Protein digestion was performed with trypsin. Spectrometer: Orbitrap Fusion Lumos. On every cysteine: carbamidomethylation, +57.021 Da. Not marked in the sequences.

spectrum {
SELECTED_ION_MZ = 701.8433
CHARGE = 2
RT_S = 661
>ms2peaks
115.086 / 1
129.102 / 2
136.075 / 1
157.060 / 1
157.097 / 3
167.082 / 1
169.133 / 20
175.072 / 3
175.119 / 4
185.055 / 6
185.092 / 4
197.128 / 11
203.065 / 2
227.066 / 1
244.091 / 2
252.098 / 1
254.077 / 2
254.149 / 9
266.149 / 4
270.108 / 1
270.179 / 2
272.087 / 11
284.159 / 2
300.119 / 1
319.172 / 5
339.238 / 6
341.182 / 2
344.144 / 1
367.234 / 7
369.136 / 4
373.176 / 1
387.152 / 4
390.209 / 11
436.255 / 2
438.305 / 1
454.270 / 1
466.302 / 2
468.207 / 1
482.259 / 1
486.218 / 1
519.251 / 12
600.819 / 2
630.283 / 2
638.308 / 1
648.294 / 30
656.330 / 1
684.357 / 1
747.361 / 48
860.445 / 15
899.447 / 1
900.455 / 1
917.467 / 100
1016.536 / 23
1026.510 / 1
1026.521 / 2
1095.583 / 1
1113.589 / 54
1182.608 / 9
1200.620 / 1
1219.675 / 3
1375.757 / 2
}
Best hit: DSSPVGLVEEAGSR
Match confidence: high
Mods: none
Calculated monoisotopic mass: 1401.6736 Da
Explained intensity: 92%
Cleavages seen: 11 of 13
Order taken from the database: D1-S2, G12-S13
Peak labels: [(129.10, "int VG-CO"), (157.10, "int VG"), (167.08, "int SP-H2O"), (169.13, "int PV-CO"), (175.07, "a2"), (175.12, "y1"), (185.06, "b2-H2O"), (185.09, "int SP"), (197.13, "int PV"), (203.07, "b2"), (254.15, "int PVG"), (266.15, "int SPV-H2O"), (270.18, "int VGL"), (272.09, "b3-H2O"), (284.16, "int SPV"), (319.17, "y3"), (341.18, "int SPVG"), (367.23, "int PVGL"), (369.14, "b4-H2O"), (387.15, "b4"), (390.21, "y4"), (466.30, "int PVGLV"), (468.21, "b5-H2O"), (486.22, "b5"), (519.25, "y5"), (600.82, "y12^2"), (630.28, "y6-H2O"), (638.31, "b7-H2O"), (648.29, "y6"), (656.33, "b7"), (747.36, "y7"), (860.45, "y8"), (917.47, "y9"), (1016.54, "y10"), (1095.58, "y11-H2O"), (1113.59, "y11"), (1182.61, "y12-H2O"), (1200.62, "y12")]